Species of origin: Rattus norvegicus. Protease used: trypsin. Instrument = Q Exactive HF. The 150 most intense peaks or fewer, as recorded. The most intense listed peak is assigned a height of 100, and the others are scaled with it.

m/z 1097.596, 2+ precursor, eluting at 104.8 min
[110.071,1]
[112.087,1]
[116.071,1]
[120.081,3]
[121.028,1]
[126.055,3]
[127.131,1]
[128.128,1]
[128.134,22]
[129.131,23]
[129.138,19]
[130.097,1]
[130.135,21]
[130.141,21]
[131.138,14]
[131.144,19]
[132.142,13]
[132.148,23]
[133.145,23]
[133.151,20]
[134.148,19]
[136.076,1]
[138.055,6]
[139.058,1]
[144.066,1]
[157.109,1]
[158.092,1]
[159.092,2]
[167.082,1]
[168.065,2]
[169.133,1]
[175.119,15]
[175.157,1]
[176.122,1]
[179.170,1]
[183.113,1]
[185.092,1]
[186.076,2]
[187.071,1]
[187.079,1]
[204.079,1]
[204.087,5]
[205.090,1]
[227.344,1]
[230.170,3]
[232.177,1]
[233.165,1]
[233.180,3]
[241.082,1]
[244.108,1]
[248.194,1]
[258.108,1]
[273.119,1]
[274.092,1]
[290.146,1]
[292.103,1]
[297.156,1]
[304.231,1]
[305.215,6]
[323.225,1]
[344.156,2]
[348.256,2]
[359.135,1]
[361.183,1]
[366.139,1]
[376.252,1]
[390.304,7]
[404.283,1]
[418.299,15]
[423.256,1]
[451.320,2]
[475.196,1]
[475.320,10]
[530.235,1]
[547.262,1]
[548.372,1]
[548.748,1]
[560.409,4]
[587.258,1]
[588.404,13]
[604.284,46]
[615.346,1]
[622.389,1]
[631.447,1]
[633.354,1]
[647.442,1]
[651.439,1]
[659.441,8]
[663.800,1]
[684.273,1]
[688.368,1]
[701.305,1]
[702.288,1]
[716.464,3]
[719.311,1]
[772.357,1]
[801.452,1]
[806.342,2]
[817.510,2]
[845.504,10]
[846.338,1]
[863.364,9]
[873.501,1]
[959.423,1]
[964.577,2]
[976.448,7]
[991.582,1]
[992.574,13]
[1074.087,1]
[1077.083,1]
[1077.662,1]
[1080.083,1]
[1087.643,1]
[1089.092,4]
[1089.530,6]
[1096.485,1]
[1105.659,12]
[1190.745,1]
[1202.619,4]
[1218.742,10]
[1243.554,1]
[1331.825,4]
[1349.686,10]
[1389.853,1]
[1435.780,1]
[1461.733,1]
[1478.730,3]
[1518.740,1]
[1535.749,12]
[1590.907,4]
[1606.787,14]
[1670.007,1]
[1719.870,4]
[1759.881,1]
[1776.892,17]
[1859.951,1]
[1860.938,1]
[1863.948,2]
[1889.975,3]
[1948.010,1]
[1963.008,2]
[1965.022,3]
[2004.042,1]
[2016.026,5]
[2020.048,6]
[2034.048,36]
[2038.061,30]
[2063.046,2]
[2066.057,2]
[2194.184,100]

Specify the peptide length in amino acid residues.
It has 18 residues.

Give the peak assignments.
y1 +R 175.119
y2 +D 290.146
y3 +A 361.183
y4 +W 547.262
y5 +G 604.284
y6 +D 719.311
y7 +S 806.342
y8 +G 863.364
y9 +L 976.448
y10 +L 1089.530
y11 +L 1202.619
y12 +F 1349.686
y13 +E 1478.730
y14 +G 1535.749
y15 +A 1606.787
y16 +L 1719.870
y17 +G 1776.892
b1 +(+304.21)-L 418.299
b2 +G 475.320
b3 +L 588.404
b4 +A 659.441
b5 +G 716.464
b6 +E 845.504
b7 +F 992.574
b8 +L 1105.659
b9 +L 1218.742
b10 +L 1331.825
b13 +GSD 1590.907
y1-H2O 157.109
y1-NH3 158.092
y2-NH3 273.119
y3-NH3 344.156
y4-NH3 530.235
y5-NH3 587.258
y6-H2O 701.305
y6-NH3 702.288
y8-NH3 846.338
y9-NH3 959.423
b8-H2O 1087.643
a1 390.304
a3 560.409
a4 631.447
a6 817.510
a7 964.577
a8 1077.662
a9 1190.745
parent-NH3++ 1089.092
parent 2194.184
int(GE) 187.071
int(GW) 244.108
int(AGE) 258.108
int(DGW) 359.135
Imm-R-NH3 112.087
Imm-F 120.081
Imm-W 159.092
cleaved tag 305.215
tag reporter 127.131
tag reporter 128.128
tag reporter 128.134
tag reporter 129.131
tag reporter 129.138
tag reporter 130.135
tag reporter 130.141
tag reporter 131.138
tag reporter 131.144
tag reporter 132.142
tag reporter 132.148
tag reporter 133.145
tag reporter 133.151
tag reporter 134.148
y1 iso1 176.122

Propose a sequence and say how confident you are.
(+304.21)-LGLAGEFLLLGSDGWADR (prob. 99%)

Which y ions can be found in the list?
y1, y2, y3, y4, y5, y6, y7, y8, y9, y10, y11, y12, y13, y14, y15, y16 and y17.

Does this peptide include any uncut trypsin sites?
Zero.

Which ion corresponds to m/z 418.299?
The peak at m/z 418.299 is b1: the first residue (L), charge 1+.

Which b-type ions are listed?
b1, b2, b3, b4, b5, b6, b7, b8, b9, b10 and b13.